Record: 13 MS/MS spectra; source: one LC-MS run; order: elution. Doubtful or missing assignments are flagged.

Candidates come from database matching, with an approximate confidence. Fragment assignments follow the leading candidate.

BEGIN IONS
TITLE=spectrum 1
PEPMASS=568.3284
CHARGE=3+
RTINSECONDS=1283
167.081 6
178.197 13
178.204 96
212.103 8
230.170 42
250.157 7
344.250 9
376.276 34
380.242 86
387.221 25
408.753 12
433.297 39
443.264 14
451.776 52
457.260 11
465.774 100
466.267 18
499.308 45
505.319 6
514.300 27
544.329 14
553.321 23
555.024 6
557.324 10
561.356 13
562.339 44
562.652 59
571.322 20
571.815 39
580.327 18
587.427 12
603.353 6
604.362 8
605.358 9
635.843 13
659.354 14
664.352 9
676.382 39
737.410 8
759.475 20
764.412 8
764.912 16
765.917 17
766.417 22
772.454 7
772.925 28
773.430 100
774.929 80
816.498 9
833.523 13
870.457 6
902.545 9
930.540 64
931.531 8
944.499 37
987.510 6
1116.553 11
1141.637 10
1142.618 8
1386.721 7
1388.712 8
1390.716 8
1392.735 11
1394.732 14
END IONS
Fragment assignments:
376.276	y1 +K(tmt)
433.297	y2 +G
561.356	y3 +Q
676.382	y4 +N(deam)
773.430	y5 +P
387.221	y5²⁺
944.499	y7 +GN
1116.553	y9 +GD
587.427	b1 +(tmt)-K(tmt)
759.475	b3 +GD
380.242	b3²⁺
816.498	b4 +G
408.753	b4²⁺
930.540	b5 +N
465.774	b5²⁺
514.300	b6²⁺ +P
1142.618	b7 +N(deam)
571.815	b7²⁺
635.843	b8²⁺ +Q
664.352	b9²⁺ +G
544.329	y3-NH3
659.354	y4-NH3
870.457	y6-NH3
457.260	b5-NH3²⁺
902.545	a5
562.652	precursor-NH3³⁺
212.103	int(NP)
230.170	intact tag
Likeliest peptide: (tmt)-K(tmt)GDGNPN(deam)QGK(tmt), probability 90% or (tmt)-K(tmt)GDGNPNQ(deam)GK(tmt), probability 10%
The fragments leave the site open.
Chemical formula: C64[13C]12H126N17[15N]3O23
Precursor error: +0.9 ppm
Taxon: Mus musculus

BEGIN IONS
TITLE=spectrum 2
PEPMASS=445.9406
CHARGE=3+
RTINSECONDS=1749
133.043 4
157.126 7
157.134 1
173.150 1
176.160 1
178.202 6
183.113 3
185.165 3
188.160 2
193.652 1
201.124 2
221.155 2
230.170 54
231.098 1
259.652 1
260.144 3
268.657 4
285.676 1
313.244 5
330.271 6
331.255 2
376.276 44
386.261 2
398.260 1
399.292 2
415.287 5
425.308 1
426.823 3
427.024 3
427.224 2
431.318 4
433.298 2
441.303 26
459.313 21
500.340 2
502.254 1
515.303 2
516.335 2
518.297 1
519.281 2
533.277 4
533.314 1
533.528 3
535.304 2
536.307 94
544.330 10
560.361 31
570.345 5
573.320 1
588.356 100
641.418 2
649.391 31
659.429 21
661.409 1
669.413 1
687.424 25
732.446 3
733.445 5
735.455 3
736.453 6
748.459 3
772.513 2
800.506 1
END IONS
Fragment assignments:
376.276	y1 +K(tmt)
536.307	y2 +C(cam)
268.657	y2²⁺
649.391	y3 +L
748.459	y4 +V
459.313	b2 +K(tmt)T
588.356	b3 +E
687.424	b4 +V
800.506	b5 +L
518.297	y2-H2O
519.281	y2-NH3
260.144	y2-NH3²⁺
441.303	b2-H2O
221.155	b2-H2O²⁺
570.345	b3-H2O
285.676	b3-H2O²⁺
669.413	b4-H2O
330.271	a1
431.318	a2
560.361	a3
659.429	a4
772.513	a5
231.098	int(TE)
133.043	imm C(cam)
230.170	intact tag
Likeliest peptide: K(tmt)TEVLC(cam)K(tmt), probability 80% or another sequence or form, probability 20%

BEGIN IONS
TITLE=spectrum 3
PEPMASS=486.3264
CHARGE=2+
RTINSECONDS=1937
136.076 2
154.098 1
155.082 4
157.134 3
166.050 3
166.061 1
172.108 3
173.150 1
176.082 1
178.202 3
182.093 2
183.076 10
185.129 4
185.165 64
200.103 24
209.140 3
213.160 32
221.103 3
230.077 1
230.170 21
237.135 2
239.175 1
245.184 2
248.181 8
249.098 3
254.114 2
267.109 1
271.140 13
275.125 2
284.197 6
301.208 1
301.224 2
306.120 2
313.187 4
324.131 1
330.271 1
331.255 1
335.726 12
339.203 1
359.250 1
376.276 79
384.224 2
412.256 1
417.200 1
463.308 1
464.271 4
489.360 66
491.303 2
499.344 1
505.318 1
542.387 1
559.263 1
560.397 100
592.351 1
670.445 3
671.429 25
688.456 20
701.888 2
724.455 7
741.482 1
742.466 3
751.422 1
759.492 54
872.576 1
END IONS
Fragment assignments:
376.276	y1 +K(tmt)
489.360	y2 +L
560.397	y3 +A
688.456	y4 +Q
759.492	y5 +A
872.576	y6 +I
213.160	b2 +VI
284.197	b3 +A
412.256	b4 +Q
359.250	y1-NH3
542.387	y3-H2O
670.445	y4-H2O
671.429	y4-NH3
742.466	y5-NH3
185.165	a2
157.134	int(IA-CO)
172.108	int(AQ-CO)
185.129	int(IA)
200.103	int(AQ)
271.140	int(AQA)
313.187	int(IAQ)
384.224	int(IAQA)
230.170	intact tag
Likeliest peptide: VIAQALK(tmt), probability 99%
Chemical formula: C42[13C]4H83N10[15N]O11
Precursor error: +0.5 ppm

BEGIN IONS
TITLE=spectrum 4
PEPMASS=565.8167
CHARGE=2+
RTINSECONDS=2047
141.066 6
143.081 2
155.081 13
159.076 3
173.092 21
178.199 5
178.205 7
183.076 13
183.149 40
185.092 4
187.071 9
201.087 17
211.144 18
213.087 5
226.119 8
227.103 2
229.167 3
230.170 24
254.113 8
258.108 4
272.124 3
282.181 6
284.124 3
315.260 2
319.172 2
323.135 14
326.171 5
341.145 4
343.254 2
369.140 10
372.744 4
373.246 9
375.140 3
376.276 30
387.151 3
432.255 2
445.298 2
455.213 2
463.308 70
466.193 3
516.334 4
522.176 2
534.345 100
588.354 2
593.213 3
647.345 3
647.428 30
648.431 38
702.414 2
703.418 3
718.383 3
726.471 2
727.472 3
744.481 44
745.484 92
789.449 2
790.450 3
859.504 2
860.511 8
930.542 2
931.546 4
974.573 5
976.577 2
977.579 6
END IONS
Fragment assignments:
376.276	y1 +K(tmt)
463.308	y2 +S
534.345	y3 +A
647.428	y4 +L
744.481	y5 +P
372.744	y5²⁺
859.504	y6 +D
930.542	y7 +A
201.087	b2 +EA
272.124	b3 +A
387.151	b4 +D
445.298	y2-H2O
516.334	y3-H2O
726.471	y5-H2O
183.076	b2-H2O
254.113	b3-H2O
369.140	b4-H2O
466.193	b5-H2O
173.092	a2
141.066	int(AS-H2O)
143.081	int(AA)
159.076	int(AS)
183.149	int(PL-CO)
185.092	int(DP-CO)
187.071	int(AD)
211.144	int(PL)
213.087	int(DP)
258.108	int(AAD)
282.181	int(PLA)
284.124	int(ADP)
326.171	int(DPL)
230.170	intact tag
Likeliest peptide: EAADPLASK(tmt), probability 99%
Chemical formula: C46[13C]4H84N11[15N]O17
Precursor error: +0.6 ppm
Taxon: Mus musculus

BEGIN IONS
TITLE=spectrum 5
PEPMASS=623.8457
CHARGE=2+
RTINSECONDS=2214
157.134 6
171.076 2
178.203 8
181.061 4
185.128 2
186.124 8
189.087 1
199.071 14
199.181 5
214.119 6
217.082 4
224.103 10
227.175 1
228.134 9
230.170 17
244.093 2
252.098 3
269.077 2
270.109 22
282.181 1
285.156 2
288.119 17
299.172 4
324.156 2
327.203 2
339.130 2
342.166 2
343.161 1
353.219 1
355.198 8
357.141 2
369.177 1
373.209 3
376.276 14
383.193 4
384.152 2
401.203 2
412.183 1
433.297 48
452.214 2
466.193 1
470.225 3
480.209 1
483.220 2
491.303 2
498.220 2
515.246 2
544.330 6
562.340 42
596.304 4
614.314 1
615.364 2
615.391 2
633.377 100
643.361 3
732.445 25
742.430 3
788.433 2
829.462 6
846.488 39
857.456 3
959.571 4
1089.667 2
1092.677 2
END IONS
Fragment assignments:
376.276	y1 +K(tmt)
433.297	y2 +G
562.340	y3 +E
633.377	y4 +A
732.445	y5 +V
846.488	y6 +N
959.571	y7 +I
217.082	b2 +ES
288.119	b3 +A
401.203	b4 +I
515.246	b5 +N
614.314	b6 +V
544.330	y3-H2O
615.364	y4-H2O
829.462	y6-NH3
199.071	b2-H2O
270.109	b3-H2O
383.193	b4-H2O
498.220	b5-NH3
596.304	b6-H2O
189.087	a2
373.209	a4
157.134	int(AI-CO)
185.128	int(AI)
186.124	int(NV-CO)
214.119	int(NV)
228.134	int(IN)
285.156	int(NVA)
299.172	int(AIN)
327.203	int(INV)
230.170	intact tag
Likeliest peptide: ESAINVAEGK(tmt), probability 99%
Chemical formula: C50[13C]4H92N13[15N]O19
Precursor error: +0.1 ppm
Taxon: Mus musculus

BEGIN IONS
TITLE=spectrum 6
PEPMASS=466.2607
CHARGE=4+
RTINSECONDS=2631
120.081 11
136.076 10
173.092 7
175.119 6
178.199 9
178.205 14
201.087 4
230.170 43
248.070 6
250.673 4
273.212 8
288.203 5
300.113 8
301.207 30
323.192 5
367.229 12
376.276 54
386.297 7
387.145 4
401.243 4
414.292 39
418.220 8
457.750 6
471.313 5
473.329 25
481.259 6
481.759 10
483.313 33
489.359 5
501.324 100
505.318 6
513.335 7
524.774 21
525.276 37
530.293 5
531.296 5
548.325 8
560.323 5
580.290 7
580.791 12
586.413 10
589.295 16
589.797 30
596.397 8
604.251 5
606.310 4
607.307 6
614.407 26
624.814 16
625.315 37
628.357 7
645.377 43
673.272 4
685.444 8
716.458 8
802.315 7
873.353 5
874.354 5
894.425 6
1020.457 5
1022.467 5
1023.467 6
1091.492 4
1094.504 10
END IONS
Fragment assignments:
376.276	y1 +K(tmt)
548.325	y3 +GD
645.377	y4 +P
323.192	y4²⁺
401.243	y5²⁺ +R
481.259	y6²⁺ +C(cam)
524.774	y7²⁺ +S
589.295	y8²⁺ +E
624.814	y9²⁺ +A
301.207	b1 +(tmt)-A
414.292	b2 +L
501.324	b3 +S
614.407	b4 +I
685.444	b5 +A
531.296	y3-NH3
628.357	y4-NH3
580.290	y8-H2O²⁺
483.313	b3-H2O
596.397	b4-H2O
273.212	a1
386.297	a2
473.329	a3
586.413	a4
173.092	int(AE-CO)
201.087	int(AE)
248.070	int(SC(cam))
230.170	intact tag
Likeliest peptide: (tmt)-ALSIAESC(cam)RPGDK(tmt), probability 99%
Chemical formula: C73[13C]8H138N20[15N]2O25S
Precursor error: +0.2 ppm
Taxon: Mus musculus
Cleavage: one end was not made by the enzyme

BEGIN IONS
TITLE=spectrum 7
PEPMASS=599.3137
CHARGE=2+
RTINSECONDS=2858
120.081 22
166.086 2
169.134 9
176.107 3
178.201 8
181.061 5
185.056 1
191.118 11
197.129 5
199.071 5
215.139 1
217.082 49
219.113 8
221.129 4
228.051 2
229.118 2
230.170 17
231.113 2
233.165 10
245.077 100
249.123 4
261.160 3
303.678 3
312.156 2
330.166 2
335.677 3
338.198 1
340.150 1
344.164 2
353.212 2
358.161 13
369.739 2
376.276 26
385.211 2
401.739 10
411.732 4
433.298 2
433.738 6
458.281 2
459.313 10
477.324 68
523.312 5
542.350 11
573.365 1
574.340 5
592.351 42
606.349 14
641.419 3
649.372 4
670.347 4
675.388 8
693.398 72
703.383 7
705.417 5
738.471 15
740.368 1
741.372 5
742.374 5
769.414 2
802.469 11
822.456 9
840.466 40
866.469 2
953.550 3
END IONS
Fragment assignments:
376.276	y1 +K(tmt)
477.324	y2 +T
592.351	y3 +D
693.398	y4 +T
840.466	y5 +F
953.550	y6 +L
245.077	b2 +DE
358.161	b3 +L
459.313	y2-H2O
574.340	y3-H2O
675.388	y4-H2O
338.198	y4-H2O²⁺
822.456	y5-H2O
411.732	y5-H2O²⁺
340.150	b3-H2O
217.082	a2
330.166	a3
221.129	int(FT-CO)
231.113	int(FT-H2O)
233.165	int(LF-CO)
249.123	int(FT)
261.160	int(LF)
120.081	imm F
230.170	intact tag
Likeliest peptide: DELFTDTK(tmt), probability 99%
Chemical formula: C50[13C]4H85N10[15N]O19
Precursor error: +0.1 ppm
Taxon: Mus musculus

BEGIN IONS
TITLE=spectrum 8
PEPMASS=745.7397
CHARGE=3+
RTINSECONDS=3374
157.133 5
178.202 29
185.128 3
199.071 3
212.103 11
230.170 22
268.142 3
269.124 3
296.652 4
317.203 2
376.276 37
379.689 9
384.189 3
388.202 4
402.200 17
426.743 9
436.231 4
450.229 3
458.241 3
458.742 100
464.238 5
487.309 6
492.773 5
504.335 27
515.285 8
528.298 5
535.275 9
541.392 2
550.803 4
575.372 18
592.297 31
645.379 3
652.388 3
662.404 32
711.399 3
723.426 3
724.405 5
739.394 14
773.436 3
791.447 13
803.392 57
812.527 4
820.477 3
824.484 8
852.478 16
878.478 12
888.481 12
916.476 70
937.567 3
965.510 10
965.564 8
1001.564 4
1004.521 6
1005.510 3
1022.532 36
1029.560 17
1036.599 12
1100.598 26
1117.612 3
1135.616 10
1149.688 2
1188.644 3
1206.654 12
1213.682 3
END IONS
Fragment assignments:
376.276	y1 +K(tmt)
504.335	y2 +Q
575.372	y3 +A
662.404	y4 +S
791.447	y5 +E
878.478	y6 +S
965.510	y7 +S
1022.532	y8 +G
1135.616	y9 +I
1206.654	y10 +A
317.203	b1 +(tmt)-S
464.238	b2 +M(ox)
535.275	b3 +A
592.297	b4 +G
803.392	b6 +PN
916.476	b7 +L
1029.560	b8 +I
1100.598	b9 +A
1213.682	b10 +I
487.309	y2-NH3
645.379	y4-NH3
773.436	y5-H2O
1004.521	y8-H2O
1005.510	y8-NH3
1117.612	y9-H2O
1188.644	y10-H2O
528.298	b4-CH4SO
739.394	b6-CH4SO
852.478	b7-CH4SO
965.564	b8-CH4SO
1036.599	b9-CH4SO
1149.688	b10-CH4SO
888.481	a7
1001.564	a8
724.405	precursor-CH4SO³⁺
157.133	int(IA-CO)
185.128	int(IA)
212.103	int(PN)
269.124	int(GPN)
230.170	intact tag
Likeliest peptide: (tmt)-SM(ox)AGPNLIAIGSSESAQK(tmt), probability 99%
Chemical formula: C89[13C]8H165N23[15N]2O32S
Precursor error: -0.4 ppm
Taxon: Mus musculus
Cleavage: one end was not made by the enzyme

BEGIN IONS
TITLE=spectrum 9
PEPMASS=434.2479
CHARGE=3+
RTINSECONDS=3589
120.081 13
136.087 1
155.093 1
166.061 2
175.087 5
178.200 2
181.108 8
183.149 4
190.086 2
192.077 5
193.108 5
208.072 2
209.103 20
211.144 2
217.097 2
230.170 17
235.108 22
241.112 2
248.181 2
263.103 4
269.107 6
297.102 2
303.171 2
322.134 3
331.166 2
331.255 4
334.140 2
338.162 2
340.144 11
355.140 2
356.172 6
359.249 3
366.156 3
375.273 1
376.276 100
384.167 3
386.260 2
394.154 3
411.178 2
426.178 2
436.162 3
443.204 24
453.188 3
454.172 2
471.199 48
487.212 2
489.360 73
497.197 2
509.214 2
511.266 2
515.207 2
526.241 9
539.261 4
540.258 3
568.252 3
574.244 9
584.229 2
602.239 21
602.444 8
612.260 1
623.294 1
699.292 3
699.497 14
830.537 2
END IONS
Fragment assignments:
376.276	y1 +K(tmt)
489.360	y2 +L
602.444	y3 +L
699.497	y4 +P
830.537	y5 +M
263.103	b2 +DF
334.140	b3 +A
471.199	b4 +H
602.239	b5 +M
699.292	b6 +P
359.249	y1-NH3
453.188	b4-H2O
584.229	b5-H2O
235.108	a2
443.204	a4
574.244	a5
181.108	int(AH-CO)
183.149	int(PL-CO)
209.103	int(AH)
211.144	int(PL)
241.112	int(HM-CO)
269.107	int(HM)
340.144	int(AHM)
356.172	int(FAH)
366.156	int(HMP)
487.212	int(FAHM)
120.081	imm F
230.170	intact tag
Likeliest peptide: DFAHMPLLK(tmt), probability 99%
Chemical formula: C58[13C]4H98N13[15N]O14S
Precursor error: +0.5 ppm
Taxon: Mus musculus

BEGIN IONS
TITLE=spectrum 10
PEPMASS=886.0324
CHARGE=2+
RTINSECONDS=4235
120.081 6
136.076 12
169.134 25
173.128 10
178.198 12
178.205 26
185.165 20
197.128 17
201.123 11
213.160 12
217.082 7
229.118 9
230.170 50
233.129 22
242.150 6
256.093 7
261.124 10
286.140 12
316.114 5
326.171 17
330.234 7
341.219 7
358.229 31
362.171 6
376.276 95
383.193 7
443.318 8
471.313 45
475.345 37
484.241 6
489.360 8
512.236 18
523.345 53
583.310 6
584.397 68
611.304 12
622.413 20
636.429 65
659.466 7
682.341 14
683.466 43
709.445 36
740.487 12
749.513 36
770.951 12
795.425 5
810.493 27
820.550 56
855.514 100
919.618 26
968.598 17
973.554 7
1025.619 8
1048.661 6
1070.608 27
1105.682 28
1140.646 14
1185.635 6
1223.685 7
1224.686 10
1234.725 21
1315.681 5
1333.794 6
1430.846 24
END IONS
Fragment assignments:
376.276	y1 +K(tmt)
523.345	y2 +F
636.429	y3 +L
749.513	y4 +I
820.550	y5 +A
919.618	y6 +V
1048.661	y7 +E
1105.682	y8 +G
1234.725	y9 +E
1333.794	y10 +V
1430.846	y11 +P
213.160	b2 +VL
341.219	b3 +Q
770.951	y12-H2O²⁺
185.165	a2
286.140	int(VEG)
316.114	int(EGE)
326.171	int(PVE)
383.193	int(PVEG)
512.236	int(PVEGE)
611.304	int(PVEGEV)
120.081	imm F
230.170	intact tag
Likeliest peptide: VLQPVEGEVAILFK(tmt), probability 99%
Chemical formula: C81[13C]4H140N17[15N]O22
Precursor error: +0.5 ppm
Taxon: Mus musculus

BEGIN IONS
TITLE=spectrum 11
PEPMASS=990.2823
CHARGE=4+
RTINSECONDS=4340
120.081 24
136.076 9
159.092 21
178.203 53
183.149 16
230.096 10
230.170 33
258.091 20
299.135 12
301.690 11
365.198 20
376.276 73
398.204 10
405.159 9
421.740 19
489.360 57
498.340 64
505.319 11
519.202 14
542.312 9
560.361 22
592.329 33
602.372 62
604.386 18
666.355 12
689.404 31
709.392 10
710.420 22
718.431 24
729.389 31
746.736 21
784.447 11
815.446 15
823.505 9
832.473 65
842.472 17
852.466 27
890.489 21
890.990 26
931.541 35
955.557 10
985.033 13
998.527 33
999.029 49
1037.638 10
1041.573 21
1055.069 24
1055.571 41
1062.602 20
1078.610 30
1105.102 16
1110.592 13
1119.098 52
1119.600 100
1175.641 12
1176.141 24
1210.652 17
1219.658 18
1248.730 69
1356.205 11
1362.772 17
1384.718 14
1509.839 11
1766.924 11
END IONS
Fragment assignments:
376.276	y1 +K(tmt)
489.360	y2 +L
604.386	y3 +D
718.431	y4 +N
832.473	y5 +N
931.541	y6 +V
1078.610	y7 +F
592.329	b3 +(tmt)-SFQ
729.389	b4 +H
365.198	b4²⁺
842.472	b5 +L
421.740	b5²⁺
955.557	b6 +L
542.312	b7²⁺ +Q
784.447	b11²⁺
890.489	b13²⁺ +PD
998.527	b15²⁺ +SE
1055.069	b16²⁺ +L
1119.098	b17²⁺ +Q
1175.641	b18²⁺ +L
815.446	y5-NH3
852.466	y14-H2O²⁺
1110.592	b17-NH3²⁺
1210.652	b19-NH3²⁺
120.081	imm F
230.170	intact tag
890.990	b13²⁺+i
999.029	b15²⁺+i
1055.571	b16²⁺+i
1119.600	b17²⁺+i
1176.141	b18²⁺+i
Likeliest peptide: (tmt)-SFQHLLQTLNRPDSELQLSTGN(deam)GLFVNNDLK(tmt), probability 95%
Chemical formula: C169[13C]8H283N45[15N]2O55
Precursor error: -0.0 ppm

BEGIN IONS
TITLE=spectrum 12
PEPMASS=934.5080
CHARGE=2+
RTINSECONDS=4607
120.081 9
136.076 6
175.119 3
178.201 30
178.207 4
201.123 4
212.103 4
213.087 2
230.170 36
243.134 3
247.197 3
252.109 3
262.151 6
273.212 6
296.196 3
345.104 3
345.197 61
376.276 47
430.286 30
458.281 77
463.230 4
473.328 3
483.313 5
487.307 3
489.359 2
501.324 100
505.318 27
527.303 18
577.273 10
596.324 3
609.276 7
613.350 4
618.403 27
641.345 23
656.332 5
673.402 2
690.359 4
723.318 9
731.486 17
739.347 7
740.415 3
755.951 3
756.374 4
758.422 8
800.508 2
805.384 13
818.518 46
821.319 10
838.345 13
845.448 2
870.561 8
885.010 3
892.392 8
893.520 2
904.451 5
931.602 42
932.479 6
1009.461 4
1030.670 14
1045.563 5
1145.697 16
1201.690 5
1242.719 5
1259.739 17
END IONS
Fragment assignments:
376.276	y1 +K(tmt)
505.318	y2 +E
618.403	y3 +L
731.486	y4 +L
818.518	y5 +S
931.602	y6 +L
1030.670	y7 +V
1145.697	y8 +D
1259.739	y9 +N
345.197	b1 +(tmt)-D
458.281	b2 +I
609.276	b3 +C(triox)
723.318	b4 +N
838.345	b5 +D
487.307	y2-H2O
800.508	y5-H2O
1242.719	y9-NH3
821.319	b5-NH3
430.286	a2
201.123	int(LS)
243.134	int(LE)
230.170	intact tag
Likeliest peptide: (tmt)-DIC(triox)NDVLSLLEK(tmt), probability 90%
Chemical formula: C74[13C]8H140N16[15N]2O28S
Precursor error: +0.0 ppm
Taxon: Mus musculus

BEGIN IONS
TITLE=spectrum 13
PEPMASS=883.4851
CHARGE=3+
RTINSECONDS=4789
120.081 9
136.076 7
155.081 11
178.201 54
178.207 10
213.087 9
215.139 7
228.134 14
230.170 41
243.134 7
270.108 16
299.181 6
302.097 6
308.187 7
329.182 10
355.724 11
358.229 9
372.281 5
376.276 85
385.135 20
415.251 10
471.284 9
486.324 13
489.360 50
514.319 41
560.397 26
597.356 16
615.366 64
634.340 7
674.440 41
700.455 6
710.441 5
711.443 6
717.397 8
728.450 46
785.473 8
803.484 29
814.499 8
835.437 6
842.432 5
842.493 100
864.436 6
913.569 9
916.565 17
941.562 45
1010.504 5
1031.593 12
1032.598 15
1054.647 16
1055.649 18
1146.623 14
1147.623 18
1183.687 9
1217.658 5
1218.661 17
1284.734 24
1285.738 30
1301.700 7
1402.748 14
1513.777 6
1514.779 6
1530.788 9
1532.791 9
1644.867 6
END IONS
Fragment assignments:
376.276	y1 +K(tmt)
489.360	y2 +L
560.397	y3 +A
674.440	y4 +N
803.484	y5 +E
916.565	y6 +L
1031.593	y7 +D
1146.623	y8 +D
1217.658	y9 +A
358.229	b2 +(tmt)-GA
415.251	b3 +G
514.319	b4 +V
615.366	b5 +T
728.450	b6 +L
842.493	b7 +N
941.562	b8 +V
1054.647	b9 +L
1183.687	b10 +E
785.473	y5-H2O
1530.788	y12-CH4SO
597.356	b5-H2O
710.441	b6-H2O
486.324	a4
700.455	a6
814.499	a7
913.569	a8
215.139	int(TL)
228.134	int(LN)
243.134	int(LE)
302.097	int(ADD)
329.182	int(TLN)
230.170	intact tag
1032.598	y7+i
1055.649	b9+i
1147.623	y8+i
Likeliest peptide: (tmt)-GAGVTLNVLEM(ox)TADDLENALK(tmt), probability 90%
Chemical formula: C108[13C]8H196N26[15N]2O39S
Precursor error: +7.2 ppm

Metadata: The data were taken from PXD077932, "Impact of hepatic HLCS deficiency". The material is from Mus musculus. Conditions of this sample: run type: fraction series; material: liver; genotype: Hlcs floxed; time: 24 h fasted; tmt mix: eGFP-injected control and iCre-injected Hlcs liver knockout; fraction: 4. Proteolysis was carried out with trypsin. The instrument was Orbitrap Fusion Lumos, and the fragmentation method was HCD.